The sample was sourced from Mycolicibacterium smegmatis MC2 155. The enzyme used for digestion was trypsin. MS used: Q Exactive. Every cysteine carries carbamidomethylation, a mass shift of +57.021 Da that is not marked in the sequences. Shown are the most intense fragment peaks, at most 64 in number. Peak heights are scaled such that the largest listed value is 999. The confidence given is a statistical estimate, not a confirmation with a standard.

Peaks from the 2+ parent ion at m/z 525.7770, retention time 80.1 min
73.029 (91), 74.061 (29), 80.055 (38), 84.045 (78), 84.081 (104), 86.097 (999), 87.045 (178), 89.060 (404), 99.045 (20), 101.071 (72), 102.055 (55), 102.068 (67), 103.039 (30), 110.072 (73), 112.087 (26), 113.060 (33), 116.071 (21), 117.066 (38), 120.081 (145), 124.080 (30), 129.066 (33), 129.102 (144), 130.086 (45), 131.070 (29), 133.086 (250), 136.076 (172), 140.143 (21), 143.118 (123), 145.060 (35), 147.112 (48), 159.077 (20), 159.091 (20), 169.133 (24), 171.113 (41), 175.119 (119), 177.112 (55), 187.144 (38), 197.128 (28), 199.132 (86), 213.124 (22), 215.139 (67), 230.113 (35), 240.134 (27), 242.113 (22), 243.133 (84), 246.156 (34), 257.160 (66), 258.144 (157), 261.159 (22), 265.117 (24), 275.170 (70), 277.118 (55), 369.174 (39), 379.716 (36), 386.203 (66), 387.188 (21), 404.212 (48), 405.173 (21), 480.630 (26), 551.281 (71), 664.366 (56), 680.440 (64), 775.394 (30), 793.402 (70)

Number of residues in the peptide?
Number of residues: 9.

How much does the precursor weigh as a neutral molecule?
Evaluating 2 × (m/z − 1.00728) gives 1049.539 Da.

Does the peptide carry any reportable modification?
No modification to report.

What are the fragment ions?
{"imm(E-H2O)": 84.045, "imm(K-NH3)": 84.081, "imm(L/I)": 86.097, "imm(Q)": 101.071, "imm(E)": 102.055, "a2": 117.066, "imm(F)": 120.081, "y1-H2O": 129.102, "y1-NH3": 130.086, "b2": 145.060, "y1": 147.112, "b3-H2O": 240.134, "y2-H2O": 257.160, "b3": 258.144, "y2": 275.170, "b4-H2O": 369.174, "y3-H2O": 386.203, "b4": 387.188, "y3": 404.212, "internal-FEQ": 405.173, "y4": 551.281, "y5": 664.366, "y6-H2O": 775.394, "y6": 793.402}

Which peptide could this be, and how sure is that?
SGIELFEQK
Certainty: almost certain, 99%